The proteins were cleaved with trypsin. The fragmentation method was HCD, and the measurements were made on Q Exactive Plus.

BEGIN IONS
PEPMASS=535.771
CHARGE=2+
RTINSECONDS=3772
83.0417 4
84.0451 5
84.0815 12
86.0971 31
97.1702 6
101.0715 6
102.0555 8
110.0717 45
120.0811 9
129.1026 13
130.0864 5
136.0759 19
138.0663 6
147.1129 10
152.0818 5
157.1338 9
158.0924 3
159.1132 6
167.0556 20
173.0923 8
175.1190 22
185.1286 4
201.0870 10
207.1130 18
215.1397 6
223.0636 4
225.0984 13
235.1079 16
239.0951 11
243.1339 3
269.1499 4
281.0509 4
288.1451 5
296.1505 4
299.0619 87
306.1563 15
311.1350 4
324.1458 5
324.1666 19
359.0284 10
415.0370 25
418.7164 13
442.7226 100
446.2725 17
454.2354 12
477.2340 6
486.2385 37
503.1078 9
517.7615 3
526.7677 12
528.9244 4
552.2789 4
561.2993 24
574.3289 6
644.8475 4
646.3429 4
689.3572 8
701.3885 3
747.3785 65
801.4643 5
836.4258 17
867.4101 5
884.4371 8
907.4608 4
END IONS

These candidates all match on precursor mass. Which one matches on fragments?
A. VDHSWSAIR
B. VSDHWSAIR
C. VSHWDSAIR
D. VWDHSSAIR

The answer is C. Matched b and y fragment ions: 3 for A, 5 for B, 8 for C and 3 for D.

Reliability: 0.99
Fragment annotation: 442.7226 (y7²⁺); 747.3785 (y6); 110.0717 (immonium H); 486.2385 (y8²⁺); 86.0971 (immonium L/I); 561.2993 (y5); 175.1190 (y1); 324.1666 (b3); 446.2725 (y4); 306.1563 (b3-H2O); 225.0984 (int(SH)); 526.7677 (prec-H2O²⁺); 157.1338 (int(AI-CO)); 884.4371 (y7); 477.2340 (y8-H2O²⁺); 159.1132 (a2); 324.1458 (int(HW)); 867.4101 (y7-NH3); 185.1286 (int(AI)); 296.1505 (int(HW-CO)); 158.0924 (y1-NH3)